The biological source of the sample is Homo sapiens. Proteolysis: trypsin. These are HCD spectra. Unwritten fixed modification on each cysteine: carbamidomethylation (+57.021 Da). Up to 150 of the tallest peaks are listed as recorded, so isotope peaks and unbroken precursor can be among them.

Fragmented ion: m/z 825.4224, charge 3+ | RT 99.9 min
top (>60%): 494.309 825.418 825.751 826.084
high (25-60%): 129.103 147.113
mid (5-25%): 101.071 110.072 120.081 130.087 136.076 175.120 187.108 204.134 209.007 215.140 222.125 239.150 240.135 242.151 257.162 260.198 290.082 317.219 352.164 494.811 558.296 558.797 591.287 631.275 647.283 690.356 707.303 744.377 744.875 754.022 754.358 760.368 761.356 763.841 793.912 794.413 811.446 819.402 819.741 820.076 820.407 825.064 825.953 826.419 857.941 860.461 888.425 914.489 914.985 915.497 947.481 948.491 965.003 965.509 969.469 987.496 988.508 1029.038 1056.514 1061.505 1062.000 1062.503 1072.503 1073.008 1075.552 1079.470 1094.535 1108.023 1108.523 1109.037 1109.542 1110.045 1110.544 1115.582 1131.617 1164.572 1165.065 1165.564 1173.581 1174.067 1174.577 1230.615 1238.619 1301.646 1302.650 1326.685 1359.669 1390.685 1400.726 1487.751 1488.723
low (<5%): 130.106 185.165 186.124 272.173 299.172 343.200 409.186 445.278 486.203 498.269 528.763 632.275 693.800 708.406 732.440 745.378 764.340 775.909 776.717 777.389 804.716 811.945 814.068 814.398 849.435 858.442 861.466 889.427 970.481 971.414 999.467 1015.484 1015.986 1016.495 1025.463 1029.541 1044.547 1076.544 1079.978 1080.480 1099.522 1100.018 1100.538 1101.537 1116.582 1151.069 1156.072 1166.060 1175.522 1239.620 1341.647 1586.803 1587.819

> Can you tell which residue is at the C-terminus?
K, lysine.

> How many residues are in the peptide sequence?
Number of residues: 22.

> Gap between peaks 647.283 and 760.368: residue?
The difference is 113.085, which corresponds to leucine or isoleucine (L/I), residue mass 113.084.

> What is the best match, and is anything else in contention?
KQCQ(+0.98)TLQVSVADAEQRGENALK [90%]

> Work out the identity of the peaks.
Imm-Q = 101.071, b_2-H2O(2+) = 120.081, y_1-H2O = 129.103, y_1-NH3 = 130.087, y_1-H2O iso1 = 130.106, y_1 = 147.113, internal VS = 187.108, internal TL = 215.140, b_2-H2O = 239.150, b_2-NH3 = 240.135, internal LQ = 242.151, b_2 = 257.162, y_2 = 260.198, internal CQ(+0.98) = 290.082, internal NAL = 299.172, internal TLQ = 343.200, y_4 = 445.278, b_9-H2O(2+) = 528.763, y_10(2+) = 558.296, y_10(2+) iso1 = 558.797, b_5 = 647.283, y_14(2+) = 744.377, y_14(2+) iso1 = 744.875, y_14(2+) iso2 = 745.378, b_6 = 760.368, y_15(2+) = 793.912, y_15(2+) iso1 = 794.413, p-NH3(3+) = 819.741, p-NH3(3+) iso1 = 820.076, p-NH3(3+) iso2 = 820.407, p(3+) = 825.418, p(3+) iso1 = 825.751, p(3+) iso2 = 826.084, p(3+) iso3 = 826.419, y_16-NH3(2+) = 849.435, y_16(2+) = 857.941, y_16(2+) iso1 = 858.442, b_7 = 888.425, b_7 iso1 = 889.427, y_17(2+) = 914.489, y_17(2+) iso1 = 914.985, y_18(2+) = 965.003, y_18(2+) iso1 = 965.509, b_8 = 987.496, b_18(2+) = 1015.484, b_18(2+) iso1 = 1015.986, b_18(2+) iso2 = 1016.495, y_9 = 1044.547, b_9-H2O = 1056.514, b_19(2+) = 1072.503, b_19(2+) iso1 = 1073.008, b_20-NH3(2+) = 1099.522, b_20-NH3(2+) iso1 = 1100.018, y_20-H2O(2+) = 1100.538, b_20(2+) = 1108.023, b_20(2+) iso1 = 1108.523, y_20(2+) = 1109.542, y_20(2+) iso1 = 1110.045, y_20(2+) iso2 = 1110.544, y_10 = 1115.582, y_10 iso1 = 1116.582, b_21(2+) = 1164.572, y_21-NH3(2+) = 1165.065, y_21-NH3(2+) iso1 = 1165.564, y_21-NH3(2+) iso2 = 1166.060, b_10 = 1173.581, b_10 iso1 = 1174.577, y_11 = 1230.615, y_12 = 1301.646, y_12 iso1 = 1302.650, b_12-H2O = 1341.647, b_12 = 1359.669, y_13 = 1400.726, y_14 = 1487.751, y_15 = 1586.803, y_15 iso1 = 1587.819

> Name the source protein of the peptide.
Keratin, type II cytoskeletal 4 (KRT4, P19013), residues 374 to 395.

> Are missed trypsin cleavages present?
2 in total, after K1 and R16.

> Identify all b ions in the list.
b2, b5, b6, b7, b8, b10, b12, b18, b19, b20 and b21.